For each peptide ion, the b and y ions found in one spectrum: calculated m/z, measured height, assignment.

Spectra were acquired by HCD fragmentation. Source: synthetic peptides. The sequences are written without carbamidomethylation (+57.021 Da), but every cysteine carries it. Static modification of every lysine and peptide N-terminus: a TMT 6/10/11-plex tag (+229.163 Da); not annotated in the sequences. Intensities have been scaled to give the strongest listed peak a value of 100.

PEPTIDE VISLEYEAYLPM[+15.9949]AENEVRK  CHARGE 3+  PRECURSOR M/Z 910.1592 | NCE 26
316.2263 35 y3^2
329.2386 79 b1
376.2757 29 y1
437.7690 57 y5^2
442.3227 63 b2
529.3547 19 b3
642.4388 21 b4
659.8530 100 y9^2
716.3950 42 y10^2
771.4814 49 b5
797.9266 26 y11^2
833.4452 57 y12^2
897.9665 25 y13^2
934.5447 21 b6
979.4982 42 y14^2
1044.0195 16 y15^2
1063.5873 29 b7
1100.5615 14 y16^2
1134.6244 35 b8
1144.0775 33 y17^2
1200.6195 30 y18^2
1297.6877 16 b9
1318.6986 28 y9
1410.7719 25 b10

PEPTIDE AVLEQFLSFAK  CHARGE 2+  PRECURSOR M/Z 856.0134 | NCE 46
301.2073 100 b1
376.2757 22 y1
400.2757 70 b2
447.3128 15 y2
513.3598 31 b3
594.3813 7 y3
642.4024 30 b4
681.4133 9 y4
770.4610 20 b5
794.4974 3 y5
917.5294 6 b6
941.5658 2 y6
1030.6134 2 b7

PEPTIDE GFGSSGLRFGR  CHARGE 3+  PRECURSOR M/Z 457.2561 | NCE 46
175.1190 83 y1
232.1404 38 y2
268.1586 3 y4^2
287.1917 88 b1
324.7007 3 y5^2
353.2114 7 y6^2
379.2088 89 y3
396.7274 6 y7^2
434.2601 100 b2
440.2434 5 y8^2
468.7541 11 y9^2
491.2816 99 b3
496.2798 3 b8^2
535.3099 1 y4
542.2883 8 y10^2
578.3136 40 b4
665.3456 22 b5
722.3671 28 b6
792.4475 3 y7
835.4511 5 b7
879.4796 3 y8
936.5010 4 y9

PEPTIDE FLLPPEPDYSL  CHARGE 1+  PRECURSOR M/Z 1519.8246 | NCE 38
219.1339 2 y2
377.2386 81 b1
382.1973 2 y3
490.3227 100 b2
594.2770 13 y5
603.4067 38 b3
700.4595 2 b4
820.3723 3 y7
917.4251 19 y8

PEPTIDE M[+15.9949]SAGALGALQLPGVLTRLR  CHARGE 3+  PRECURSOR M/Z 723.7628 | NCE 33
175.1190 33 y1
456.2929 100 y8^2
512.8349 17 y9^2
697.4355 17 y13^2
853.5254 33 y17^2
897.0414 33 y18^2
904.4760 50 b8
911.5785 100 y8

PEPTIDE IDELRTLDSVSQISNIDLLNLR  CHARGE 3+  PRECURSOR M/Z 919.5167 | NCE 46
175.1190 80 y1
288.2030 21 y2
343.2543 24 b1
402.2459 12 y3
428.7662 13 y7^2
458.2812 77 b2
479.2820 7 b6^2
535.8240 6 b7^2
587.3238 57 b3
593.3375 69 b8^2
628.4141 100 y5
636.8535 19 b9^2
686.3877 12 b10^2
700.4079 24 b4
729.9037 17 b11^2
743.4410 14 y6
793.9330 26 b12^2
850.4750 5 b13^2
856.5251 7 y7
893.9910 4 b14^2
951.0125 4 b15^2
970.5680 5 y8
1057.6000 17 y9
1065.0680 2 b17^2
1170.6841 6 y10
1185.6677 11 b8
1272.6997 2 b9
1298.7427 2 y11
1385.7747 3 y12
1458.8002 2 b11
1571.8751 4 y14

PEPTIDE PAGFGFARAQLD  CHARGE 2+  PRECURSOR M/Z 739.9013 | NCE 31
134.0448 3 y1
247.1288 10 y2
327.2230 2 b1
375.1874 3 y3
398.2601 23 b2
455.2816 12 b3
517.2927 30 b8^2
552.8112 8 b9^2
602.3500 16 b4
616.8405 66 b10^2
659.3714 73 b5
673.3826 100 b11^2
806.4398 15 b6
820.4312 3 y7
877.4526 23 y8
1024.5210 7 y9
1081.5425 20 y10
1104.6152 2 b9
1152.5796 9 y11

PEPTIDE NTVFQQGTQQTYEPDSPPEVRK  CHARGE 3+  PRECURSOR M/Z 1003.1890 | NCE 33
266.6920 1 y2^2
316.2263 12 y3^2
344.2131 8 b1
376.2757 6 y1
429.2740 1 y5^2
445.2608 10 b2
477.8003 16 y6^2
521.3163 100 y7^2
532.3768 1 y2
544.3292 21 b3
627.3562 31 y9^2
631.4453 3 y3
691.3976 13 b4
691.8775 5 y10^2
773.4092 4 y11^2
819.4562 13 b5
823.9330 3 y12^2
857.5406 2 y5
887.9623 2 y13^2
947.5148 10 b6
954.5934 7 y6
1004.5363 42 b7
1031.0261 2 y16^2
1041.6254 10 y7
1105.5840 5 b8
1232.6189 2 y19^2
1233.6425 5 b9
1253.7051 13 y9
1361.7010 1 b10
1382.7477 3 y10
1545.8110 1 y11

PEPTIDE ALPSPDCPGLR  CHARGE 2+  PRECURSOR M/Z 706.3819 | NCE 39
175.1190 21 y1
288.2030 1 y2
301.2073 100 b1
345.2245 1 y3
407.6974 2 y7^2
414.2914 62 b2
442.2773 17 y4
499.7398 1 y9^2
511.3441 1 b3
598.3762 16 b4
602.3079 87 y5
717.3348 2 y6
810.4559 20 b6
814.3876 7 y7
901.4196 4 y8
970.4865 5 b7
998.4724 36 y9
1111.5564 7 y10
1124.5608 1 b9
1237.6448 2 b10

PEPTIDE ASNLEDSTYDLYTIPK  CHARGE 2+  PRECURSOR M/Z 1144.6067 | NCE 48
301.2073 52 b1
376.2757 40 y1
388.2393 45 b2
473.3285 100 y2
502.2823 95 b3
586.4125 2 y3
615.3663 44 b4
744.4089 34 b5
859.4359 58 b6
946.4679 15 b7
1047.5156 6 b8
1325.6058 17 b10

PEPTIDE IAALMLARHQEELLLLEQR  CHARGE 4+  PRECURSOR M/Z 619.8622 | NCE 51
175.1190 31 y1
303.1775 39 y2
343.2543 33 b1
414.2914 66 b2
432.2201 16 y3
485.3285 100 b3
535.3413 26 b8^2
545.3042 37 y4
598.4125 68 b4
603.8708 7 b9^2
658.3882 32 y5
667.9000 6 b10^2
729.4531 35 b5
732.4213 11 b11^2
771.4723 18 y6
796.9426 10 b12^2
842.5371 14 b6
884.5564 6 y7
913.5742 8 b7
1013.5990 3 y8
1407.7590 6 y11

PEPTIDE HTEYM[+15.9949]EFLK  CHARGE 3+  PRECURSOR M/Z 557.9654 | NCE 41
184.1182 6 b1^2
234.6420 8 b2^2
245.1835 2 y2^2
299.1633 35 b3^2
367.2291 40 b1
376.2757 100 y1
380.6950 37 b4^2
454.2127 16 b5^2
468.2768 23 b2
489.3598 94 y2
518.7340 2 b6^2
597.3194 93 b3
636.4282 34 y3
760.3827 38 b4
765.4708 21 y4
907.4181 3 b5
1036.4607 3 b6

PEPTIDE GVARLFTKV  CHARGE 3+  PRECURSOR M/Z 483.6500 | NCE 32
118.0863 6 y1
287.1917 3 b1
307.2028 78 b4^2
362.2338 4 y4^2
363.7448 11 b5^2
386.2601 38 b2
437.2790 6 b6^2
457.2972 28 b3
475.3441 69 y2
487.8029 7 b7^2
496.8264 7 y6^2
532.3449 9 y7^2
576.3918 100 y3
581.8791 7 y8^2
723.4603 40 y4
836.5443 28 y5